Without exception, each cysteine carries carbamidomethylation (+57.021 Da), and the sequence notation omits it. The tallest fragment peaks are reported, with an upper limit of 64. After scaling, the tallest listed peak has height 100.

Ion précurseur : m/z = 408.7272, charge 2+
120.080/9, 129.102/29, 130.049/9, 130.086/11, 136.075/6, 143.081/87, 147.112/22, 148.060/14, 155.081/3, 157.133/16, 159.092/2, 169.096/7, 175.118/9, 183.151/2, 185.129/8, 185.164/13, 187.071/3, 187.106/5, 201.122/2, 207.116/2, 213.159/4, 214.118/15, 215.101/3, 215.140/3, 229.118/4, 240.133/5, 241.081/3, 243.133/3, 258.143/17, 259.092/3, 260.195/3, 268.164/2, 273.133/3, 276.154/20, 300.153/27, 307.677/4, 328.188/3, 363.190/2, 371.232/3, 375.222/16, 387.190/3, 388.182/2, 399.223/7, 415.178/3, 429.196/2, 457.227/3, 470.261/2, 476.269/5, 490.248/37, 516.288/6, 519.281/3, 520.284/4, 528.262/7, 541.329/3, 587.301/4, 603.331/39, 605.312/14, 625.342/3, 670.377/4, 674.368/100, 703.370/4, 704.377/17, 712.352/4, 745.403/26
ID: AAALDVEK
Conf.: 99%
Chemical formula: C35H61N9O13
Matched intensity: 70%
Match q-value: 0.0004
From protein: Protein VAC14 homolog (vacl-14, Q21225)
Taxon: Caenorhabditis elegans
Peak annotations: y1-18 at 129.102; y1-17 at 130.086; b2 at 143.081; y1 at 147.112; internal AL-28 at 157.133; internal AL at 185.129; internal DV-28 at 187.106; internal LD-28 at 201.122; b3 at 214.118; internal DV at 215.101; internal LD at 229.118; y2-18 at 258.143; y2 at 276.154; internal ALD at 300.153; y3 at 375.222; internal ALDV at 399.223; internal LDVE at 457.227; y4 at 490.248; y5 at 603.331; y6 at 674.368; y7 at 745.403

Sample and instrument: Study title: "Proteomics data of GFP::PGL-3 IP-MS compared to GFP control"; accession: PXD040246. The sample material stems from Caenorhabditis elegans. Sample details: material: embryos; treatment: heat stress (26 °C); extract: GFP-Trap immunoprecipitation. Digestion: trypsin. Acquired on Orbitrap Exploris 480 with HCD.